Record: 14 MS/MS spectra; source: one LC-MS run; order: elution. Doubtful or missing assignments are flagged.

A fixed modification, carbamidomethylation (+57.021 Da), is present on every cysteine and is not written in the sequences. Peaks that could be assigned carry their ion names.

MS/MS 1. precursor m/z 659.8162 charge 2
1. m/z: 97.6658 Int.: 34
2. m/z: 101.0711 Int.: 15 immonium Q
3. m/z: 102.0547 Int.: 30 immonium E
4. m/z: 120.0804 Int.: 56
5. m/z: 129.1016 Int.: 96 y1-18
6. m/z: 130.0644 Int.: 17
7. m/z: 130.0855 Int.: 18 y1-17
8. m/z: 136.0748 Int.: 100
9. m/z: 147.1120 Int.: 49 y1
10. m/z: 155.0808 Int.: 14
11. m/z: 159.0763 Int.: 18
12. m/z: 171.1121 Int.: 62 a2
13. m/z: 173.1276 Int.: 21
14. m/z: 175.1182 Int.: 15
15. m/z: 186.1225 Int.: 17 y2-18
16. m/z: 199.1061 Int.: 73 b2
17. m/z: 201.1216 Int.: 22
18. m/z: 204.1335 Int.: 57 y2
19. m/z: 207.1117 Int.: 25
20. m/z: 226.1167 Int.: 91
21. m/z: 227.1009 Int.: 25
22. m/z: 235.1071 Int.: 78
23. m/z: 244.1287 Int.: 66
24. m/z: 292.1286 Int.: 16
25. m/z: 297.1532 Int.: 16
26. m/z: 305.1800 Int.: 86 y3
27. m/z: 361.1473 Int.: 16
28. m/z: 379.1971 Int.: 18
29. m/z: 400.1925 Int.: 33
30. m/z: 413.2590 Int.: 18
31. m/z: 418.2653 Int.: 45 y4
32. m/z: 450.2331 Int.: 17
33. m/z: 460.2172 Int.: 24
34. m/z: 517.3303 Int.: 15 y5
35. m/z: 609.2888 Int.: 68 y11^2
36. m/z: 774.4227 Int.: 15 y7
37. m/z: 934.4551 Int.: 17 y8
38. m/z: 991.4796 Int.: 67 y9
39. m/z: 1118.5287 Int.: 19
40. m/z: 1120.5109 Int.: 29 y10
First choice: TPEGCEQVLTGK
Confidence: 99%
PTMs: only the fixed ones
Cleavages seen: 10 of 11
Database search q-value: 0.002
Neutral mass: 1317.618 Da

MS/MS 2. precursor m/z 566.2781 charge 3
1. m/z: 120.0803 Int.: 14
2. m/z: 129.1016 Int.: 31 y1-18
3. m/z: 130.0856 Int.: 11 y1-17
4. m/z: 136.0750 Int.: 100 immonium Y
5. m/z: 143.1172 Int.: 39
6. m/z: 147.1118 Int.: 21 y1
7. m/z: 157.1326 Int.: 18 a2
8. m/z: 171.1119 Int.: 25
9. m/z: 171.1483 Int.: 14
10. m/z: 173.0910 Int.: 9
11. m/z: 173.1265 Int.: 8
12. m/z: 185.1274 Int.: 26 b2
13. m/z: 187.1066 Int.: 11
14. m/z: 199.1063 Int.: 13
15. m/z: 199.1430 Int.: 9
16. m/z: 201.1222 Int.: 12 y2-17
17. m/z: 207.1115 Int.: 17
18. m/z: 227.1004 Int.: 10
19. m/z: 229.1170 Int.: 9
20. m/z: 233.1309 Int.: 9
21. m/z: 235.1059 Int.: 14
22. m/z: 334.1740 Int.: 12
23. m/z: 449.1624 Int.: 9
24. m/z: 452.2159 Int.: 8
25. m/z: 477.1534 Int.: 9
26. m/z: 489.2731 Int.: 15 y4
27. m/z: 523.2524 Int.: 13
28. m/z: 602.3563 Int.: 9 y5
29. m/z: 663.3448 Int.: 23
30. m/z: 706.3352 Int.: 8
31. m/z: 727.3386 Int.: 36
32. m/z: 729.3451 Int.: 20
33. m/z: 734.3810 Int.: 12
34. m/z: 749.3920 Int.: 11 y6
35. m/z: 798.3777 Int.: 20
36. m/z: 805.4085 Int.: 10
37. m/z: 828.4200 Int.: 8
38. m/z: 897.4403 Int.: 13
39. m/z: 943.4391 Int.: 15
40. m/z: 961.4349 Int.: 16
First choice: IATPESYADM(ox)LDRAK
Confidence: 90%
PTMs: oxidation on M10
Cleavages seen: 5 of 14
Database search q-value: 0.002
Neutral mass: 1695.812 Da

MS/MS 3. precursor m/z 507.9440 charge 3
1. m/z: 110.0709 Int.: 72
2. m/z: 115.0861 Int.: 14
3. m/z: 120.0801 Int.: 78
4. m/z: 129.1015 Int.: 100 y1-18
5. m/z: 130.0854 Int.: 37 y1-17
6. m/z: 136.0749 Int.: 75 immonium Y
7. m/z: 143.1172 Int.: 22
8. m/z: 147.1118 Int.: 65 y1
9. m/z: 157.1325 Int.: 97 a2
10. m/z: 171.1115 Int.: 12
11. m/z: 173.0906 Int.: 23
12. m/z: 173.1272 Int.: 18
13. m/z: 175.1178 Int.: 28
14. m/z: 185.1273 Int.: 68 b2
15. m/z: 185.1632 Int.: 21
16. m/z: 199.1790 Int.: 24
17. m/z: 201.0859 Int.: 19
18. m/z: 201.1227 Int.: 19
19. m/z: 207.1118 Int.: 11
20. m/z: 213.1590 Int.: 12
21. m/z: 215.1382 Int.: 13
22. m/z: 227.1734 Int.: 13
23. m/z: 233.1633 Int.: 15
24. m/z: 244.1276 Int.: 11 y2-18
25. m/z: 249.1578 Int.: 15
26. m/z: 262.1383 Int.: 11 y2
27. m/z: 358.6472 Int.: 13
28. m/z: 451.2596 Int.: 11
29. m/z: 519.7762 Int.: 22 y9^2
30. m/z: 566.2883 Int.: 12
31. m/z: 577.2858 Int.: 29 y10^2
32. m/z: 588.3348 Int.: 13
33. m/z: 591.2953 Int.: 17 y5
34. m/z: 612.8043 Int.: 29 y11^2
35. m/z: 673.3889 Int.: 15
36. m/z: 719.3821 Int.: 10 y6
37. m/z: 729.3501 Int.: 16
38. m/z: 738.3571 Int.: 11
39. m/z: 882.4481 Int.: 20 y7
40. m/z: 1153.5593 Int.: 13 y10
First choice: LAIAN(deam)GVYKTEVDK
Confidence: 90%
PTMs: deamidation on N5
Cleavages seen: 9 of 13
Neutral mass: 1520.810 Da

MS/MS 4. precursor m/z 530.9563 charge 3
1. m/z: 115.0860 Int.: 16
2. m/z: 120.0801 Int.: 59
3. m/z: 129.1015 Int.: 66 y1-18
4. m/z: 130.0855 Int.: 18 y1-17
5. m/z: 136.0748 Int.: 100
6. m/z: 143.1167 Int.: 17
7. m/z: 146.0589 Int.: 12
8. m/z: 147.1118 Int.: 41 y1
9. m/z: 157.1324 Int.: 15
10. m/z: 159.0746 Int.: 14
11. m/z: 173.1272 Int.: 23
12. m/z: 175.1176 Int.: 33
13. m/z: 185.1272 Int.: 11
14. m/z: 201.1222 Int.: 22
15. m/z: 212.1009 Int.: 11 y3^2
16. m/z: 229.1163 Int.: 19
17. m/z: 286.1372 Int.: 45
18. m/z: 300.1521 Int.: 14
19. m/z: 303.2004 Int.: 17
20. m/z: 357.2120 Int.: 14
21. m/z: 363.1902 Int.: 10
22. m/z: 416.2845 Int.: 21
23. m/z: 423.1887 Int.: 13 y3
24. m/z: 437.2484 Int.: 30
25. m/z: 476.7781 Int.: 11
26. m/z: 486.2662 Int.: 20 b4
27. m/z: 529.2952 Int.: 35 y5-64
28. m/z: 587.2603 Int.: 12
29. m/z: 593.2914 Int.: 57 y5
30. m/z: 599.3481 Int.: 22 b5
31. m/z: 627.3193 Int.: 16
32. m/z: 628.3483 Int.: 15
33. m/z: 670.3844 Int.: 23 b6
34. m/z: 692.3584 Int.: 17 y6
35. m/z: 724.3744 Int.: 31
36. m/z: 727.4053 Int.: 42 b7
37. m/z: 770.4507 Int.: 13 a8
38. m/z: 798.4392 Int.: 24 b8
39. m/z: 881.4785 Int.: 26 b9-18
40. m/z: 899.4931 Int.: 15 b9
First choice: SRLELAGATVGIM(ox)EK
Confidence: 99%
PTMs: oxidation on M13
Cleavages seen: 9 of 14
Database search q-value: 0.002
Neutral mass: 1589.847 Da

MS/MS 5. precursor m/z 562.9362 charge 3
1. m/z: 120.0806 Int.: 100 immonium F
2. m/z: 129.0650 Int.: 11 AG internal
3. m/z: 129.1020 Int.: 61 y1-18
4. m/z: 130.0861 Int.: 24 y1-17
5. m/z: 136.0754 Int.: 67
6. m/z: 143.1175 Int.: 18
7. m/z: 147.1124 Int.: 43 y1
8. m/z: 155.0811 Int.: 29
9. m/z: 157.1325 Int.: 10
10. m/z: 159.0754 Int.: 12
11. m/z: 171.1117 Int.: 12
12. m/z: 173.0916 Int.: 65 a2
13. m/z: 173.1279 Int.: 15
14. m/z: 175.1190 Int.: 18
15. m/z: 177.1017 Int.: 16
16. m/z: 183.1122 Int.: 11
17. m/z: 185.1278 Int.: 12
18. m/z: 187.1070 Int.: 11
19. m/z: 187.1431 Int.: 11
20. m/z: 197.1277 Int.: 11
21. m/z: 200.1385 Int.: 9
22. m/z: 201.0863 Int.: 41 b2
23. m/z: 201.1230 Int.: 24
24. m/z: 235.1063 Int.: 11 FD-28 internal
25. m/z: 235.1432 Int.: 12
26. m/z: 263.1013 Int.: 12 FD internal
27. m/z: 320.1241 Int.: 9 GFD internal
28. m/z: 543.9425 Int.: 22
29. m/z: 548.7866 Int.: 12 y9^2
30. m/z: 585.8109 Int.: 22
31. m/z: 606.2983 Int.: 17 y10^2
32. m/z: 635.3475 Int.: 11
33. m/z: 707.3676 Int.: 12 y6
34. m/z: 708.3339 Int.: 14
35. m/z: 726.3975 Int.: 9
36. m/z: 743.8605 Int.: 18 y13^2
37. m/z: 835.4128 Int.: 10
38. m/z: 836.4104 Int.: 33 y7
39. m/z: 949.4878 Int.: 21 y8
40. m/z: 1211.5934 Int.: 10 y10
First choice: AQ(deam)AGFDFLQ(deam)ERTSSK
Confidence: 98%
PTMs: deamidation on Q2 and deamidation on Q9
Cleavages seen: 7 of 14
Neutral mass: 1685.787 Da

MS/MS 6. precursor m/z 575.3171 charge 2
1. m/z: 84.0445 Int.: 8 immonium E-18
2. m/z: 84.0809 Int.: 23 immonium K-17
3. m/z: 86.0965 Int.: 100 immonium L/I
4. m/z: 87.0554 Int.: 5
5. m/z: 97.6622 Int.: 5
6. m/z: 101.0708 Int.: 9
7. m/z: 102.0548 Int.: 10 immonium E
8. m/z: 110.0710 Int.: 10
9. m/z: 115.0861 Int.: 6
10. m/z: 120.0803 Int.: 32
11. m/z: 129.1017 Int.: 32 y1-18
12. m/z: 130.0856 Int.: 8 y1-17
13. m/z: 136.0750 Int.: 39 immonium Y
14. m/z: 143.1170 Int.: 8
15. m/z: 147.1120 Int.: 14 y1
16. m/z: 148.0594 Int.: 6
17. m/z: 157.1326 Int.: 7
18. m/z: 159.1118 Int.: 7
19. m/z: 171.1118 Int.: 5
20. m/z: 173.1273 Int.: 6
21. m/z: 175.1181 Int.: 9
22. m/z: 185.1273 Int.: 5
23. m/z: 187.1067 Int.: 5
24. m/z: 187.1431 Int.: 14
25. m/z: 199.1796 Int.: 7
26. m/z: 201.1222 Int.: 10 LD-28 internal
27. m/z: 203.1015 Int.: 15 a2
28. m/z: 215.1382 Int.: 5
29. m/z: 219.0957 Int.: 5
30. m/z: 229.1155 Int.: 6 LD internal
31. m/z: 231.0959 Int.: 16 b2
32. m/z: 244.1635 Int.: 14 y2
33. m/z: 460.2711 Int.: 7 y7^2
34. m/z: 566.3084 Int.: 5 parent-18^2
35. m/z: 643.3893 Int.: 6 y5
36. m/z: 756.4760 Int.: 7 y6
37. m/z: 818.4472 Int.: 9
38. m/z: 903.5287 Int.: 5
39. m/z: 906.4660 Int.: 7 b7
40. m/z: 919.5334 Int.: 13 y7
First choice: TEYLDRKPK
Confidence: 99%
PTMs: none
Cleavages seen: 5 of 8
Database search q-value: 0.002
Neutral mass: 1148.620 Da

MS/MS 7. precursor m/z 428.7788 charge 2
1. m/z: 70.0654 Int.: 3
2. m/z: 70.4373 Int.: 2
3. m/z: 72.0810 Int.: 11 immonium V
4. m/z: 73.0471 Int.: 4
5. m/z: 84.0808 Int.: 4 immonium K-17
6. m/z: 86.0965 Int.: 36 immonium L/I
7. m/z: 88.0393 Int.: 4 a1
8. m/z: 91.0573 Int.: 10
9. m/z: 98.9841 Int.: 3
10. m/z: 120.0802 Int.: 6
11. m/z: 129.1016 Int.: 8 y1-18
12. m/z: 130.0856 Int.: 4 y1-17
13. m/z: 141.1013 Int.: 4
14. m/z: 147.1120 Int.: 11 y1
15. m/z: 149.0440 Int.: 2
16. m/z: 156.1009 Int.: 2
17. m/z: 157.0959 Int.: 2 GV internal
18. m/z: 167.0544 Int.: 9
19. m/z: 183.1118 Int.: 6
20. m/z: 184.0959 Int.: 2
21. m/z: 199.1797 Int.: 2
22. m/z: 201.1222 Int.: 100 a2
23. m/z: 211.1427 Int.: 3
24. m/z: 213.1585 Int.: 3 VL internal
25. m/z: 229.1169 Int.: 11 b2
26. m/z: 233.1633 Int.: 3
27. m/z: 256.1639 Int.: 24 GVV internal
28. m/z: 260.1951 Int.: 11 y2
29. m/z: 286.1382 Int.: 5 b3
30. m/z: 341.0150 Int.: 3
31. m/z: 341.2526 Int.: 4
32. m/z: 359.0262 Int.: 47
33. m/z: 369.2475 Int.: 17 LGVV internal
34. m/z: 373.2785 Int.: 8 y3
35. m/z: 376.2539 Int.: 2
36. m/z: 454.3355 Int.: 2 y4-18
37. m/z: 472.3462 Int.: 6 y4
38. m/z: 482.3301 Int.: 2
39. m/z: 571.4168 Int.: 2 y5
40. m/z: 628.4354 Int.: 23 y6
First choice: N(deam)LGVVLIK
Confidence: 98%
PTMs: deamidation on N1
Cleavages seen: 6 of 7
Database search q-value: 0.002
Neutral mass: 855.543 Da

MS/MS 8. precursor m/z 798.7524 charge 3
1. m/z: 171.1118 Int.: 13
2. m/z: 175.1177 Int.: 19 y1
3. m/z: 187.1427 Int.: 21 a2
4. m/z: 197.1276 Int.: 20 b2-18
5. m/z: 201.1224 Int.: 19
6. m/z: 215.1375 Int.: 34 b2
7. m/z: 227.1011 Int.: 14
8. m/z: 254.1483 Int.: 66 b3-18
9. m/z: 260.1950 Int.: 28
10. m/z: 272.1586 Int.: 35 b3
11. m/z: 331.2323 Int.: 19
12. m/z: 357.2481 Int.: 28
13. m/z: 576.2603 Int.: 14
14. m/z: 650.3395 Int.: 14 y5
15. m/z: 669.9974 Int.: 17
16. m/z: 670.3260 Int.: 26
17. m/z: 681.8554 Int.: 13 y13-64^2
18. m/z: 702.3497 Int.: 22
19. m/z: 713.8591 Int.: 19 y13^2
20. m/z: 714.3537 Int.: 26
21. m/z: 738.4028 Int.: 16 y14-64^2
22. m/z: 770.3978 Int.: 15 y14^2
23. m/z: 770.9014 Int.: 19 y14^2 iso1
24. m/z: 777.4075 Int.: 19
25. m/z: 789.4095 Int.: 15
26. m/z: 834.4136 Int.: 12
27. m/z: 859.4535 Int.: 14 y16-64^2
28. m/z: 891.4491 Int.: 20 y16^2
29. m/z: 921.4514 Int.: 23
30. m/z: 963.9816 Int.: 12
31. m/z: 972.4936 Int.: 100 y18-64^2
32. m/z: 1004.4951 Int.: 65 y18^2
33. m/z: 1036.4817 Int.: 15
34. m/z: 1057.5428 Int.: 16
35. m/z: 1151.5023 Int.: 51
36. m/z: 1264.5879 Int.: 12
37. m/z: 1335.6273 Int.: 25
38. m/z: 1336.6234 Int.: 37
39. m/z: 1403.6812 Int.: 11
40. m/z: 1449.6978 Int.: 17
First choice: ITGLPENQIFGSGTVLDTARM(ox)R as its M+2 isotope
Confidence: 90%
PTMs: oxidation on M21
Cleavages seen: 8 of 21
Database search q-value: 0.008
Neutral mass: 2393.235 Da (M+2 peak)

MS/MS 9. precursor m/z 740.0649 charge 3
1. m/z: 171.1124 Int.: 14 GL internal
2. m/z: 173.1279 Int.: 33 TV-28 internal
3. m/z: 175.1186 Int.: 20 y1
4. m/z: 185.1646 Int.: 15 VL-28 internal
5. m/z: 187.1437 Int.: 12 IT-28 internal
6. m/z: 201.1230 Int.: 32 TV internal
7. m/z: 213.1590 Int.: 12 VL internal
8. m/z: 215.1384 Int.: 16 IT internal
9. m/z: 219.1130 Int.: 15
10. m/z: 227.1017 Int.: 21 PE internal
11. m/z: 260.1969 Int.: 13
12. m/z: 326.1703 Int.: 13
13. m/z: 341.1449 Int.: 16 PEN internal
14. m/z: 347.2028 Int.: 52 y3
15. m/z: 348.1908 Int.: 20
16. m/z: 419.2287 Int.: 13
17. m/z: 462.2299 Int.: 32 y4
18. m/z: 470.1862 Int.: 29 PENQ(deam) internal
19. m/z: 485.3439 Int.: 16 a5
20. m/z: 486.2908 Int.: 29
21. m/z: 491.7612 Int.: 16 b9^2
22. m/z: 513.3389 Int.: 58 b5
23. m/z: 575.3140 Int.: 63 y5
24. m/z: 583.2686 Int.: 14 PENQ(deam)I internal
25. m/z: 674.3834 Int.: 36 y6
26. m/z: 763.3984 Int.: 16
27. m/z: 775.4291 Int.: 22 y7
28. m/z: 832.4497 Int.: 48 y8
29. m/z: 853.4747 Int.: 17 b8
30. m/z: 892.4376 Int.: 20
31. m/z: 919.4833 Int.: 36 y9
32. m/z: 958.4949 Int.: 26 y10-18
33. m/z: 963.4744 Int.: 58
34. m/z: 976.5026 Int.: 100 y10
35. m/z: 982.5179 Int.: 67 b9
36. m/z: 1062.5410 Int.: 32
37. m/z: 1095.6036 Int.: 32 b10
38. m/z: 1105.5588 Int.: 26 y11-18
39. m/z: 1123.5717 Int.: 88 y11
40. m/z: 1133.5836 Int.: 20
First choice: KITGLPENQ(deam)IFGSGTVLDTAR
Confidence: 90%
Alternative assignments: KITGLPEN(deam)QIFGSGTVLDTAR (5%)
Too few site-determining ions to place the modification firmly.
PTMs: deamidation on Q9
Cleavages seen: 13 of 20
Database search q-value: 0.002
Neutral mass: 2217.173 Da

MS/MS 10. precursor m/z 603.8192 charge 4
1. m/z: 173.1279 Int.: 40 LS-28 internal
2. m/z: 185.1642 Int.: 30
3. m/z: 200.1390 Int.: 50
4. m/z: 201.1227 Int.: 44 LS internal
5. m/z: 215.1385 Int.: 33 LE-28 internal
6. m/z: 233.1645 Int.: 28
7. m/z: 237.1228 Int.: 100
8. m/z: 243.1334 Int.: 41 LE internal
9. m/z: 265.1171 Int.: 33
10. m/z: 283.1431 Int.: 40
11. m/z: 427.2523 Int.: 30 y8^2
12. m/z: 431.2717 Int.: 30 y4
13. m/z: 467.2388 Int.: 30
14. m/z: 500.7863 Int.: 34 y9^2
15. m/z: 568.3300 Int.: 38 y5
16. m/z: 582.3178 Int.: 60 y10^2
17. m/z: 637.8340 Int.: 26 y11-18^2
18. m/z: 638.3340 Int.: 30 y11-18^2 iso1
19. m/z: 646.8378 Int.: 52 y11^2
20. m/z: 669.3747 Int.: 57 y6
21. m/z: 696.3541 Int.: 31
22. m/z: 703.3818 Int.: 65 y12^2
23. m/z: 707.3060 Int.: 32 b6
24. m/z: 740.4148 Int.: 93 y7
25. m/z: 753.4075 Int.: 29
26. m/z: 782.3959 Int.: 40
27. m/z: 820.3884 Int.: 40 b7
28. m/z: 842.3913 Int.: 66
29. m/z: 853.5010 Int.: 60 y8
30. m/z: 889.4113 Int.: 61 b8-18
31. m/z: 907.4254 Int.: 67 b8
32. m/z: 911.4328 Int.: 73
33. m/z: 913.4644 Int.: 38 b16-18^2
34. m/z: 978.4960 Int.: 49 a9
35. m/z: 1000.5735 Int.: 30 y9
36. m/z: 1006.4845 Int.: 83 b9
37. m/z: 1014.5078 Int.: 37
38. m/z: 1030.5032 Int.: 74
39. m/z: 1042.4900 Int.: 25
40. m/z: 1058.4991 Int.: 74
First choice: SNYREGLSVLEYFIATHGARK as its M+1 isotope
Confidence: 99%
PTMs: none
Cleavages seen: 12 of 20
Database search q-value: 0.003
Neutral mass: 2411.248 Da (M+1 peak)

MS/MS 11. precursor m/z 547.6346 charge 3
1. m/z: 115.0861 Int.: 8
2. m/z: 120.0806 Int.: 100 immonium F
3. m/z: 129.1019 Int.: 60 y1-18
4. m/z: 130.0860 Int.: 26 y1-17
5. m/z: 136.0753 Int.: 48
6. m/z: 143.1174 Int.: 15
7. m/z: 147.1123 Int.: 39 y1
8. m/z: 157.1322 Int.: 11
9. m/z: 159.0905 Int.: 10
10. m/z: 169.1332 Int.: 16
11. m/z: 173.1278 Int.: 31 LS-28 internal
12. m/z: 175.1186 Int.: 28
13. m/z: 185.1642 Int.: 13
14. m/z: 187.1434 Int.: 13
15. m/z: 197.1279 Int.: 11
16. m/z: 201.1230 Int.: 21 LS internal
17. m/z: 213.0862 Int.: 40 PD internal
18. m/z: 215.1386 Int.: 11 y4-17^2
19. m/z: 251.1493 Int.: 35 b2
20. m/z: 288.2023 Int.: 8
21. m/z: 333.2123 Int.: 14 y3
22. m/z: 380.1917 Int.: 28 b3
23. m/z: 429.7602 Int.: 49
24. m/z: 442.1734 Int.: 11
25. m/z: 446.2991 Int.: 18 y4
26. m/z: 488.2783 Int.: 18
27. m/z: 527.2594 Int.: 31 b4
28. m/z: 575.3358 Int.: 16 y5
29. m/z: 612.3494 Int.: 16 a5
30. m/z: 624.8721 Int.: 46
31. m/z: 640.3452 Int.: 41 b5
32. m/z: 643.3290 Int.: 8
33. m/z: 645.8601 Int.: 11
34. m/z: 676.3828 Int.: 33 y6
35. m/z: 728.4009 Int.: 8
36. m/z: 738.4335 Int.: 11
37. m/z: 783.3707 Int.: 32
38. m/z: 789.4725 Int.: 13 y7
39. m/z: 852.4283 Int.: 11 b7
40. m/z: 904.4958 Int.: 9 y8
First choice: LHEFLPDLTELSVK
Confidence: 99%
PTMs: none
Cleavages seen: 11 of 13
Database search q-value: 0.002
Neutral mass: 1639.882 Da

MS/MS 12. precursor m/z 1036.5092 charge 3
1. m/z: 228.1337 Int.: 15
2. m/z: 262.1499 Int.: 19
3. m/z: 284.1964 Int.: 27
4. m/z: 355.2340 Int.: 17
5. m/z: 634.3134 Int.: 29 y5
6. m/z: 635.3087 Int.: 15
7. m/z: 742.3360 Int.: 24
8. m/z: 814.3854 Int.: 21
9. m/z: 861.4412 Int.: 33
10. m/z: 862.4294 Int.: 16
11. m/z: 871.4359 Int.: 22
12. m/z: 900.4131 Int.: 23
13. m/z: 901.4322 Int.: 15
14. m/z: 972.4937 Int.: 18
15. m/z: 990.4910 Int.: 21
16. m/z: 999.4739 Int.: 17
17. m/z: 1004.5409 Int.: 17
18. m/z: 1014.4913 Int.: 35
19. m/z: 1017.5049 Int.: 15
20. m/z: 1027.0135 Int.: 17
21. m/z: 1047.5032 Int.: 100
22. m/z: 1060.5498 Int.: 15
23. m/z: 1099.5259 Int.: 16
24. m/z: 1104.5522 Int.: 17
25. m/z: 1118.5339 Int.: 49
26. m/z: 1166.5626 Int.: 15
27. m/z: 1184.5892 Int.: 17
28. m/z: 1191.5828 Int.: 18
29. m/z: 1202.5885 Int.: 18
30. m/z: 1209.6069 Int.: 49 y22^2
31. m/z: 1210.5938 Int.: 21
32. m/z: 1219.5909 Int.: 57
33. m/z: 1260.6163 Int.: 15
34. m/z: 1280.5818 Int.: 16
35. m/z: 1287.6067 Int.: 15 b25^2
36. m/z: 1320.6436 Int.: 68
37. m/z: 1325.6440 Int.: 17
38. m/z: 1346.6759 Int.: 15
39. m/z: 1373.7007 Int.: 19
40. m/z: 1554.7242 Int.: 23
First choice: VCATTGVVLSAHTSLCAAPIYENGTEEQK as its M+1 isotope
Confidence: 25%
Alternative assignments: VMKHTTDLDASKITQGQFDEHYVLSSR as its M+1 isotope (15%)
Different peptides fit this precursor.
Neutral mass: 3106.506 Da (M+1 peak)

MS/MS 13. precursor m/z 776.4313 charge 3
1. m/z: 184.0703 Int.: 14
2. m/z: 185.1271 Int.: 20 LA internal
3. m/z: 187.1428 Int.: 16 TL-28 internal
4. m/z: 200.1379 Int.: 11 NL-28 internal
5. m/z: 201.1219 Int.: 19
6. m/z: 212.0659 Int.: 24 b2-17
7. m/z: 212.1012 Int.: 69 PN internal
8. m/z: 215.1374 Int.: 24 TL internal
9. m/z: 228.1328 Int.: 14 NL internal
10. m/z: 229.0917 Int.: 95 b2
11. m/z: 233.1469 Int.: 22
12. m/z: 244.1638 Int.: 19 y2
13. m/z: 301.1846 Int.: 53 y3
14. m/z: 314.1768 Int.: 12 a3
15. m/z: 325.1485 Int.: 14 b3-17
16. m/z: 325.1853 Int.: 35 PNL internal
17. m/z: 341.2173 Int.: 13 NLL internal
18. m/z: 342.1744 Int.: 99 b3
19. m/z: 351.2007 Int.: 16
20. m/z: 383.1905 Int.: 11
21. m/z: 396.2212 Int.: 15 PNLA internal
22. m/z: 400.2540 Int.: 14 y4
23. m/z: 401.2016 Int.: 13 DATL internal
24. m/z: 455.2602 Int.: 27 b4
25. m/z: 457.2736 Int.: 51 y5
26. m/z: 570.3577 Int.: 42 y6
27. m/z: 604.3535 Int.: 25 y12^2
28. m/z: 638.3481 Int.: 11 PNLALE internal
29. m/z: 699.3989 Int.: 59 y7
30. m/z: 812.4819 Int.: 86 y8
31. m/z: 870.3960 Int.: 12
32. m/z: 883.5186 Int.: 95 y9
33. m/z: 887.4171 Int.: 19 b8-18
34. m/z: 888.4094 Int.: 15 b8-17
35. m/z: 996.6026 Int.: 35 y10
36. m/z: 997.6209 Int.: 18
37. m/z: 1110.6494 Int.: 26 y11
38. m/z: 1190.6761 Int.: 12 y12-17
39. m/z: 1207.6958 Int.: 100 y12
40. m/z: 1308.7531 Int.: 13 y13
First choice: NNLLYDATLTPNLALEIGVGPK as its M+1 isotope
Confidence: 99%
PTMs: none
Cleavages seen: 15 of 21
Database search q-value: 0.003
Neutral mass: 2326.272 Da (M+1 peak)

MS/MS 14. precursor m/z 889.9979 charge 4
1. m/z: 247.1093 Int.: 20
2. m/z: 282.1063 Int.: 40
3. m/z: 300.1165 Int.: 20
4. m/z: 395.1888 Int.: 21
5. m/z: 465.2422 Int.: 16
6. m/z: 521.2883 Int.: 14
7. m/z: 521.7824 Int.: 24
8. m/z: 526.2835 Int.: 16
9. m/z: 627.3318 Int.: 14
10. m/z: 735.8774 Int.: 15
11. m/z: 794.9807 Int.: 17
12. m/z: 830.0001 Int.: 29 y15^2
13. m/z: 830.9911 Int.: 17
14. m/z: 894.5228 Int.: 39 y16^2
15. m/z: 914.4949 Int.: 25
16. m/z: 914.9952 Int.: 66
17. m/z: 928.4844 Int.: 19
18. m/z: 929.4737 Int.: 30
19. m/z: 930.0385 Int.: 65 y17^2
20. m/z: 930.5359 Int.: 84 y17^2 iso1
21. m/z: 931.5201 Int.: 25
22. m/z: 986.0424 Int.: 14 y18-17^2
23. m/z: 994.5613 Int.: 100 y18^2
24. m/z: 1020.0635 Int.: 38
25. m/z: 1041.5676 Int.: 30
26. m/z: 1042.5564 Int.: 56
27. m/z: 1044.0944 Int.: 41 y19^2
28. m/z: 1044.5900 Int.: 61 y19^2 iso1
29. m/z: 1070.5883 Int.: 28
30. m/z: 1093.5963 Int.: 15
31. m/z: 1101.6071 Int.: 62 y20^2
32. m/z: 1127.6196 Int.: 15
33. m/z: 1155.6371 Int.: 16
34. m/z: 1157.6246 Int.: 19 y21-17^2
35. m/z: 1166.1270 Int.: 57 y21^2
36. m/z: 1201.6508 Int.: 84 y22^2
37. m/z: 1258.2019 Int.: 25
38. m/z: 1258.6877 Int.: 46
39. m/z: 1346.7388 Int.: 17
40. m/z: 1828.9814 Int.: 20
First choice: VMQ(deam)TGKPLAIIAEDVEAEALATLVVNRIRGTFK as its M+2 isotope
Confidence: 50%
Alternative assignments: VMQTGKPLAIIAEDVEAEALATLVVNRIRGTFK as its M+3 isotope (40%)
Either deamidation, or the instrument picked a heavier isotope.
Neutral mass: 3555.962 Da (M+2 peak)

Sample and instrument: Palaeoproteomic analysis of dental calculus from premodern commoners buried in an urban cemetery, used to identify dietary proteins and assess the accessibility of food items. Calculus from each individual was extracted separately, and EDTA and pellet fractions were analysed by LC-MS/MS alongside bone collagen stable isotope analysis. Calculus (<10 mg) decalcified with EDTA (Tryps-IN protocol); EDTA supernatant and washed pellet fractions digested with trypsin and Lys-C, C18 StageTip cleanup; LC-MS/MS on Orbitrap Q Exactive Plus. Recorded for this sample: organism: Homo sapiens; material: dental calculus (archaeological). Protein digestion was performed with trypsin. The spectra come from Q Exactive Plus, and fragmentation was by HCD.